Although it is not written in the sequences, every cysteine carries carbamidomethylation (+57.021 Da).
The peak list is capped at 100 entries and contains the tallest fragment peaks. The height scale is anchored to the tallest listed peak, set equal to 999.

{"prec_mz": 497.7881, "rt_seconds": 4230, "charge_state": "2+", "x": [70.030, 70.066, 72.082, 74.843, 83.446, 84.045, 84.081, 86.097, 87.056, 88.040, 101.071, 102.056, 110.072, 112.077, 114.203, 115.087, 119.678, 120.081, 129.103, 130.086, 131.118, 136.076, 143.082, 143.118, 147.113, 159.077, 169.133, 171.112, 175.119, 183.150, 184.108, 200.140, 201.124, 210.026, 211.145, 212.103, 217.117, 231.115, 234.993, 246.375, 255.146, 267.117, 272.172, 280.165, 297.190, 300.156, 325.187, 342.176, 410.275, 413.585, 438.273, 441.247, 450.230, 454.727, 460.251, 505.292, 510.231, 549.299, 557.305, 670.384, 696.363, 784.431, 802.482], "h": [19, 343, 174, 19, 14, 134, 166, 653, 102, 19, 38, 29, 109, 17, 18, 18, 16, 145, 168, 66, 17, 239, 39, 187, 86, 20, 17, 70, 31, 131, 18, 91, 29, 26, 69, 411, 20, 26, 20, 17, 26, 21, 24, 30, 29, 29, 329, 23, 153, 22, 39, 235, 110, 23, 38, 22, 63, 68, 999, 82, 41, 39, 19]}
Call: LPNIPSTPR 0.99
Mods: none
Formula: C44H75N13O13
Calculated monoisotopic mass: 993.5607 Da
Precursor mass error: +0.9 ppm
Matched intensity: 60%
Bonds covered: 7 of 8
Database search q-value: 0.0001
Marked peaks:
- immonium P, 70.066
- immonium L/I, 86.097
- immonium N, 87.056
- y1, 175.119
- a2, 183.150
- internal-PN-CO, 184.108
- b2, 211.145
- internal-PN, 212.103
- y2-NH3, 255.146
- y2, 272.172
- a3, 297.190
- b3, 325.187
- a4, 410.275
- b4, 438.273
- y8++, 441.247
- y4, 460.251
- y5, 557.305
- y6, 670.384
- y7, 784.431

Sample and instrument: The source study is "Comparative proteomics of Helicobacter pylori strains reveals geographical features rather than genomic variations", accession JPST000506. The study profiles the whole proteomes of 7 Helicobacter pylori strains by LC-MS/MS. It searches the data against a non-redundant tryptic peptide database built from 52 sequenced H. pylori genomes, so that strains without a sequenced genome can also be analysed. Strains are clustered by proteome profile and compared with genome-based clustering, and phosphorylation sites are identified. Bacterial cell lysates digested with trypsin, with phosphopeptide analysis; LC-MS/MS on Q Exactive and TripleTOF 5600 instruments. Sample conditions: organism: Helicobacter pylori. The peptides result from digestion with trypsin.